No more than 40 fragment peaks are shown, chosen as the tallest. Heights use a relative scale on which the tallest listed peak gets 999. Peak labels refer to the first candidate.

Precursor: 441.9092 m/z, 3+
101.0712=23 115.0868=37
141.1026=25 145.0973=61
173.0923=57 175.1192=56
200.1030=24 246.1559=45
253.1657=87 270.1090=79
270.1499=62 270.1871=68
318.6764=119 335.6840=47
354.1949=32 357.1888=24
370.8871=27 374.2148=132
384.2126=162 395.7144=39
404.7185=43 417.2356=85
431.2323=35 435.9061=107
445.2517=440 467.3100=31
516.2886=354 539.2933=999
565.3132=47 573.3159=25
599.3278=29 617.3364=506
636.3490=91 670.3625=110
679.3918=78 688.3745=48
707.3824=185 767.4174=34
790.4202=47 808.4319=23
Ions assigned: 101.0712 = Q immonium | 145.0973 = internal AT-CO | 173.0923 = internal AT | 175.1192 = y1 | 200.1030 = internal AQ | 246.1559 = y2 | 253.1657 = b2-NH3 | 270.1090 = internal PGD | 270.1499 = b5++ | 318.6764 = b6++ | 335.6840 = y7-H2O++ | 354.1949 = b7++ | 357.1888 = y3-NH3 | 374.2148 = y3 | 384.2126 = y8-H2O++ | 395.7144 = b8-H2O++ | 404.7185 = b8++ | 431.2323 = b9-H2O++ | 435.9061 = prec-H2O+++ | 445.2517 = y4 | 516.2886 = y5 | 539.2933 = b5 | 599.3278 = y6-H2O | 617.3364 = y6 | 636.3490 = b6 | 670.3625 = y7-H2O | 679.3918 = a7 | 688.3745 = y7 | 707.3824 = b7 | 767.4174 = y8-H2O | 790.4202 = b8-H2O | 808.4319 = b8
Leading candidate: LRPGDPATAAQAR
ID confidence: 0.99
Modifications: none
Calculated mass: 1322.7055 Da
Error: +0.2 ppm
Explained intensity: 92%
Cleavages seen: 8 of 12
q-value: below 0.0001
Source protein: DNA-directed RNA polymerase subunit beta (rpoB, B2UQY2)
Position in protein: 302-314
Protein's organism: Akkermansia muciniphila
Measured neutral mass: 1322.706 Da

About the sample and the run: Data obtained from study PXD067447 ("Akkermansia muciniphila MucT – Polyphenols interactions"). Origin (species): Akkermansia muciniphila ATCC BAA-835. Conditions of this sample: strain: MucT (ATCC BAA-835); material: cells; medium: basal medium; treatment: vehicle control; time: 12 h. Protease used: trypsin. How were the spectra acquired? On Orbitrap Exploris 480, using HCD.